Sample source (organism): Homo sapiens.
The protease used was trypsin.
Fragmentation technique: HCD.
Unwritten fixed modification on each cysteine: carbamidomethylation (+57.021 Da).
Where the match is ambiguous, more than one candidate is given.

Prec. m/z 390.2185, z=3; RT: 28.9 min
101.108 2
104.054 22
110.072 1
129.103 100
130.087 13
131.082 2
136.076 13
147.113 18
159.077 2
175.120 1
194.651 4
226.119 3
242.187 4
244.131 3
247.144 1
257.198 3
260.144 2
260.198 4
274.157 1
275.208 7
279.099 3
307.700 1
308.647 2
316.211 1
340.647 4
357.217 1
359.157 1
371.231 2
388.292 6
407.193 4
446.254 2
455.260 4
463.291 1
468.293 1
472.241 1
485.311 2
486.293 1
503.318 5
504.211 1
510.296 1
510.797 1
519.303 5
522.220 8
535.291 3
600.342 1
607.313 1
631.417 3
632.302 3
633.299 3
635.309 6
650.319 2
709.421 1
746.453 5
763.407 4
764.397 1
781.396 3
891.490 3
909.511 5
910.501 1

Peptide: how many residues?
It contains 9 residues.

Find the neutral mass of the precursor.
1167.634 Da; that is (m/z − 1.00728) times 3.

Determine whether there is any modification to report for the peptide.
No, none to report.

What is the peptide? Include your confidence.
MKYDKDIKK, very strong

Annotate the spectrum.
  101.108 imm(K)
  104.054 imm(M)
  129.103 y1-H2O
  130.087 y1-NH3
  136.076 imm(Y)
  147.113 y1
  194.651 y3^2
  242.187 IK internal
  244.131 DK internal
  257.198 y2-H2O
  260.144 b2
  275.208 y2
  279.099 YD internal
  307.700 y5-NH3^2
  316.211 y5^2
  357.217 KDI internal
  359.157 DKD internal
  388.292 y3
  407.193 KYD internal
  446.254 y7-H2O^2
  455.260 y7^2
  472.241 DKDI internal
  485.311 y4-H2O
  486.293 y4-NH3
  503.318 y4
  510.296 y8-H2O^2
  510.797 y8-NH3^2
  519.303 y8^2
  522.220 YDKD internal
  535.291 KYDK internal
  631.417 y5
  746.453 y6
  891.490 y7-H2O
  909.511 y7

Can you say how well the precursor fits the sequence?
The computed m/z is 390.2180; the error is therefore +1.3 ppm.

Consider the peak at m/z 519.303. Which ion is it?
m/z 519.303 is due to y8^2, that is, the last 8 residues (KYDKDIKK), charge 2+.